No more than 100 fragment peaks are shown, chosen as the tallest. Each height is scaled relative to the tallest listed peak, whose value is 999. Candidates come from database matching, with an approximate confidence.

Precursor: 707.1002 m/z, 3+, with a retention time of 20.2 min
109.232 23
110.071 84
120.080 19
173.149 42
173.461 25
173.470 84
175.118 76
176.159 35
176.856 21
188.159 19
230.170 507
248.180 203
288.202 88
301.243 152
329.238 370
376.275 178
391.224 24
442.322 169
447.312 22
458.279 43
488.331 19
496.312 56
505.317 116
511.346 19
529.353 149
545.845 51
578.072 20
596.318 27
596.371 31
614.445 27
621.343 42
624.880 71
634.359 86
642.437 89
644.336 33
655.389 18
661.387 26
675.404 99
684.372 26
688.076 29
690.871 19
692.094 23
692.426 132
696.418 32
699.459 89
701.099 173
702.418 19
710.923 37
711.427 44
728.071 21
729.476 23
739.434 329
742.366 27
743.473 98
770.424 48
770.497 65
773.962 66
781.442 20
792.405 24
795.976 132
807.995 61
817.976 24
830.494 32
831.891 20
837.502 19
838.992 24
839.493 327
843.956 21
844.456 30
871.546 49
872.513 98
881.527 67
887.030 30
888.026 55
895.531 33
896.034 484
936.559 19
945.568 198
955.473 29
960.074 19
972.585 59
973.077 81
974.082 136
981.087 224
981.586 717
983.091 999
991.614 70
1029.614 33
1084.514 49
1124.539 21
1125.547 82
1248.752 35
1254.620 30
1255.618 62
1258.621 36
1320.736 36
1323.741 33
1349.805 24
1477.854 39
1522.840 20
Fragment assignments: 376.275: y1; 505.317: y2; 634.359: y3; 991.614: y4; 496.312: y4²⁺; 545.845: y5²⁺; 596.371: y6²⁺; 1248.752: y7; 624.880: y7²⁺; 1349.805: y8; 675.404: y8²⁺; 710.923: y9²⁺; 1477.854: y10; 739.434: y10²⁺; 795.976: y11²⁺; 839.493: y12²⁺; 896.034: y13²⁺; 329.238: b1; 442.322: b2; 529.353: b3; 642.437: b4; 699.459: b5; 770.497: b6; 871.546: b7; 1029.614: b9; 743.473: b11²⁺; 807.995: b12²⁺; 872.513: b13²⁺; 887.030: y13-H2O²⁺; 511.346: b3-H2O; 301.243: a1; 614.445: a4; 701.099: precursor-H2O³⁺; 230.170: whole tag; 711.427: y9²⁺ iso1
ID: [TMT6plex]-VLSIGATGTVK[TMT6plex]EEK[TMT6plex]
Posterior probability: 0.99
Modified residues: a TMT 6/10/11-plex tag on the N-terminus, a TMT 6/10/11-plex tag on K11 and a TMT 6/10/11-plex tag on K14; Formula: C86[13C]12H170N19[15N]3O28; Monoisotopic mass: 2118.2869 Da; Error: -3.8 ppm; Bond coverage: 13 of 13; Protein match: Elongation factor 1-alpha (CTHT_0042620, G0SAK6); Location: 168-181; Residues whose order the peaks leave open: none

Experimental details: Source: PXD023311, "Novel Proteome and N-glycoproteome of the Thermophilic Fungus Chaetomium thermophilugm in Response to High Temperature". Organism(s): Thermochaetoides thermophila. Sample details: strain: CGMCC 3.17990; material: mycelium; medium: CCM medium; time: 3 days growth; temperature: 30, 50 and 55 °C mixed in one TMT set; fraction: 12. The protein sample was treated with trypsin for digestion. Acquired on Q Exactive Plus with HCD.